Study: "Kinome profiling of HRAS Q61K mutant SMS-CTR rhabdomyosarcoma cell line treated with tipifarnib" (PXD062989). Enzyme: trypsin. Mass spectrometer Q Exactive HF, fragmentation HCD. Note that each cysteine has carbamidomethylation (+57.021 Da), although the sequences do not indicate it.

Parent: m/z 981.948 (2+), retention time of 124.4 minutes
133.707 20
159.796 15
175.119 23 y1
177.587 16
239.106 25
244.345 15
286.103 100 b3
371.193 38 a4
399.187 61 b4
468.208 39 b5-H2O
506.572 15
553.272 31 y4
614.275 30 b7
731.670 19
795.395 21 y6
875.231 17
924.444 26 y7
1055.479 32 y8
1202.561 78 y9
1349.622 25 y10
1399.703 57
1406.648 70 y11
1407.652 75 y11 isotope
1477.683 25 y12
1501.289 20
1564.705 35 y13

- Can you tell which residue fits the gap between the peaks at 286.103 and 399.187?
  That is a gap of 113.084, so it matches leucine or isoleucine (L/I) (residue mass 113.084).

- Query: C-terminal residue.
  R (arginine).

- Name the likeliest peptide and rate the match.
  [Acetyl]-AGDLSAGFFMEELNTYR (99%)

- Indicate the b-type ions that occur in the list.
  b3, b4 and b7.

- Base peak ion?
  Ion: b3. m/z: 286.103. Corresponds to the first 3 residues (AGD), charge 1+.

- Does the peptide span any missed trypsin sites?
  Zero missed sites.

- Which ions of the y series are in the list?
  y1, y4, y6, y7, y8, y9, y10, y11, y12 and y13.